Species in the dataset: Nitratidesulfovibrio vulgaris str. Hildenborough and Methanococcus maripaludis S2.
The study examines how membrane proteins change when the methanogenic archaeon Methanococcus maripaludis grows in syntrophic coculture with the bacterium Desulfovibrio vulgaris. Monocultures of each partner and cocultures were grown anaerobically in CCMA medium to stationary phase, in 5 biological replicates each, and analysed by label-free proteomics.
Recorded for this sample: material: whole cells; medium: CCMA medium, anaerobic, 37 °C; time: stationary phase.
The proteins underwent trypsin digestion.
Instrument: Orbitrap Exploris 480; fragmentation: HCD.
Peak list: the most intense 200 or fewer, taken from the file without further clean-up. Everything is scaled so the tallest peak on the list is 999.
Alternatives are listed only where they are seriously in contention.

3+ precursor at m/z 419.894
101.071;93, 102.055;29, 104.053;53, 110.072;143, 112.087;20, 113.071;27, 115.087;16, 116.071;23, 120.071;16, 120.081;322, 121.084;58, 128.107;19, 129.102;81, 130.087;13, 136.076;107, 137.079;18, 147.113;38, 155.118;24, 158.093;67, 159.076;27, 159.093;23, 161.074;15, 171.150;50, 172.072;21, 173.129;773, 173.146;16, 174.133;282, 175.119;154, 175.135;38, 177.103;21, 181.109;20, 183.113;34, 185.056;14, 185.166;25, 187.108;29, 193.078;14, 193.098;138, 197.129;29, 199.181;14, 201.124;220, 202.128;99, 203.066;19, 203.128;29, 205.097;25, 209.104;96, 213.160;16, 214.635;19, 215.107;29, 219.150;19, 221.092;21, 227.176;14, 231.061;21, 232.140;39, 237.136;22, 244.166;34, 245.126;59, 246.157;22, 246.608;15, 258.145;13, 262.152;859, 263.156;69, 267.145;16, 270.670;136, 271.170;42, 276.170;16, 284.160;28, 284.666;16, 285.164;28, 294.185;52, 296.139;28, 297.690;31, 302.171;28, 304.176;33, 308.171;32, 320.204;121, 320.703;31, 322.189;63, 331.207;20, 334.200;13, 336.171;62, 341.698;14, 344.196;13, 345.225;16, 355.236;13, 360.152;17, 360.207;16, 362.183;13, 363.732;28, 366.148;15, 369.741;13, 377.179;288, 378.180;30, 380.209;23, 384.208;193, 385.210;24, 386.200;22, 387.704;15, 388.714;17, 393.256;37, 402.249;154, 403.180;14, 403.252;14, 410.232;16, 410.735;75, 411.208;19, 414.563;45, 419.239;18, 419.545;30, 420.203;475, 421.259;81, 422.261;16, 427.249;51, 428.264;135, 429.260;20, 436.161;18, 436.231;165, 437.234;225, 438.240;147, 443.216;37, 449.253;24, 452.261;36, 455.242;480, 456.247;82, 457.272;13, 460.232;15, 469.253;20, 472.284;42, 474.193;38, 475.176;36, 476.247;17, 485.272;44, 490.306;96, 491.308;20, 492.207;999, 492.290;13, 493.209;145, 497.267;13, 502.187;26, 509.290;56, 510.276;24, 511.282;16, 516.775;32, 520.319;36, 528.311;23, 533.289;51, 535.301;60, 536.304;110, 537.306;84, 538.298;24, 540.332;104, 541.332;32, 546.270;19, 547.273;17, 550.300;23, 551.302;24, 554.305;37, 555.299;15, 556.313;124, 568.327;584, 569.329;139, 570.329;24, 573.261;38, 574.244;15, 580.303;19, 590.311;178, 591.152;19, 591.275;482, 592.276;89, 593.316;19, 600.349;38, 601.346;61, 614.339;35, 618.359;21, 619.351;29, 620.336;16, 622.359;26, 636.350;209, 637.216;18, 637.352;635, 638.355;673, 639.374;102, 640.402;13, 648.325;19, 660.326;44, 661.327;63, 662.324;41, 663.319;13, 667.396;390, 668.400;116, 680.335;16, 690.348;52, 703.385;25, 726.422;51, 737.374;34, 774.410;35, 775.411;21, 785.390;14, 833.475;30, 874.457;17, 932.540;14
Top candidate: FVHALVVDDSR
Confidence: very high
Competing matches: -
PTMs: none | Molecular formula: C56H88N16O17 | Monoisotopic mass: 1256.6513 Da | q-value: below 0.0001 | Taxon: Nitratidesulfovibrio vulgaris | Order taken from the database: F1-H3
Explained peaks: y1 175.119, y2 262.152, y3 377.179, y4 492.207, y4^2+ 246.608, y5 591.275, y5^2+ 296.139, y6 690.348, b3 384.208, b4 455.242, b5 568.327, b5^2+ 284.666, b6 667.396, b6^2+ 334.200, y1-NH3 158.093, y2-NH3 245.126, y3-NH3 360.152, y4-H2O 474.193, y4-NH3 475.176, y5-H2O 573.261, y5-NH3 574.244, b4-H2O 437.234, a2 219.150, a4 427.249, a5 540.332, int HA-CO 181.109, int DS-H2O 185.056, int LV-CO 185.166, int DS 203.066, int HA 209.104, int LV 213.160, int DD 231.061, int VH 237.136, int VHA 308.171, int HAL 322.189, int VHAL 421.259, imm(H) 110.072, imm(R-NH3) 112.087, imm(F) 120.081, imm(F) iso1 121.084, y2 iso1 263.156, y3 iso1 378.180, b3 iso1 385.210, int VHAL iso1 422.261, b4 iso1 456.247, y4 iso1 493.209, a5 iso1 541.332, b5 iso1 569.329, b5 iso2 570.329, y5 iso1 592.276, b6 iso1 668.400
Probably mixed in: KGEAVALGMGVAR (3+), giving y2 246.157, y3 345.225, y4 402.249, b5 485.272, y5 533.289, b6 556.313, y6 590.311, b8 726.422